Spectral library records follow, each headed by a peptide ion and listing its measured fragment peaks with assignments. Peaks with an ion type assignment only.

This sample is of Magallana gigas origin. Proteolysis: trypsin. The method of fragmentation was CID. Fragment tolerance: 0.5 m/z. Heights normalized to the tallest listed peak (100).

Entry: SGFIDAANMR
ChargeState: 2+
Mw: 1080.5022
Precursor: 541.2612
mz: [677.40,790.44,532.56,491.34,420.26,562.38,292.21,469.28,520.33,377.22,591.30,306.32,573.29]
I: [100,50,38,27,24,23,20,18,14,12,11,11,8]
ion: ["y6","y7","prec-18^2","y4","y3","y5","b3","y8^2","b5","a4","b6","y2","b6-18"]
Match confidence: confident

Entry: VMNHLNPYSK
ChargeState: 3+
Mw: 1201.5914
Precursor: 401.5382
mz: [486.93,552.45,494.29,203.18,230.97,355.19,429.93,608.31,495.34,709.52]
I: [100,67,17,10,5,5,4,2,2,2]
ion: ["y8^2","y9^2","y4","a2","b2","b6^2","y7^2","y5","y4 13C","b6"]
Match confidence: confident